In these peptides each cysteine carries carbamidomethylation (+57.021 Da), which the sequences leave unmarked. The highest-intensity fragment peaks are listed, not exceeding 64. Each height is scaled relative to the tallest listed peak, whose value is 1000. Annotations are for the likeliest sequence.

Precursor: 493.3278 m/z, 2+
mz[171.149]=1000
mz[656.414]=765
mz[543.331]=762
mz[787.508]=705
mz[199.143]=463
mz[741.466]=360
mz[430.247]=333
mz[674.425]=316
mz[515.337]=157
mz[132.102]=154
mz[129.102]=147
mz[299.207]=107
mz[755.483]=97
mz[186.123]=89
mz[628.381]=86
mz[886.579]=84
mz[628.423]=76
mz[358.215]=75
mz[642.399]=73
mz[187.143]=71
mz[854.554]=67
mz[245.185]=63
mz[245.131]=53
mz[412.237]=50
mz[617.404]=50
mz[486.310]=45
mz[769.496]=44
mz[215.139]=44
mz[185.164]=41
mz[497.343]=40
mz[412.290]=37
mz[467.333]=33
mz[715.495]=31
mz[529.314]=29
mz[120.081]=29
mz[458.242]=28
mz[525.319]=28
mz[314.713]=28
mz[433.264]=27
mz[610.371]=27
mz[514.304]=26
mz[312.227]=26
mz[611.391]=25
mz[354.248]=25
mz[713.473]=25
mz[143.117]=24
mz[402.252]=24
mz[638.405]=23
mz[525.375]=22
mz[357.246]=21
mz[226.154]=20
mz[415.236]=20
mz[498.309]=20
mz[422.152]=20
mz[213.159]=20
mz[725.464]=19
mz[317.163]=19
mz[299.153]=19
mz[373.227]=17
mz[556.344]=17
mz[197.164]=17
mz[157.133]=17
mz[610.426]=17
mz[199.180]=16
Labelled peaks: {"y1 +L": 132.102, "y2 +I": 245.185, "y5 +KML": 617.404, "y6 +G": 674.425, "y7 +I": 787.508, "y8 +V": 886.579, "b2 +VV": 199.143, "b3 +I": 312.227, "b5 +GK": 497.343, "b6 +M": 628.381, "b7 +L": 741.466, "b8 +I": 854.554, "b6-H2O": 610.371, "a2": 171.149, "a7": 713.473, "int(VI-CO)": 185.164, "int(GK)": 186.123, "int(VI)": 213.159, "int(ML)": 245.131, "int(IGK)": 299.207, "int(GKM)": 317.163, "int(MLI)": 358.215, "int(KML)": 373.227, "int(IGKM)": 430.247, "int(KMLI)": 486.310}
Top hit: VVIGKMLIL (confidence 0.99)
Calculated monoisotopic mass: 984.6406 Da; Mass error: +0.5 ppm; Matched intensity: 59%; Bonds covered: 8 of 8

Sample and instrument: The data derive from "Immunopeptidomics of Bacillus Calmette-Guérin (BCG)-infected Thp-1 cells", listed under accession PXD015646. The study looks for mycobacterial peptides presented by HLA molecules on THP-1 macrophages infected with BCG, to find new tuberculosis vaccine antigens. HLA class I (W6/32) peptides were eluted from infected cells under several conditions (live or heat-killed BCG, with or without IFN-gamma plus anti-IL10, harvested at 1 or 7 days). Each sample was split into two HPLC fraction pools. Sample details: organism: Homo sapiens infected with Mycobacterium bovis BCG; strain: THP-1; material: macrophage-like cells (PMA-differentiated); treatment: infection with BCG-GFP; extract: HLA class I-bound peptides (W6/32 immunoprecipitation); fraction: pooled even HPLC fractions. Digestion protocol: none (no protease). Tandem mass spectra were obtained on Orbitrap Fusion Lumos.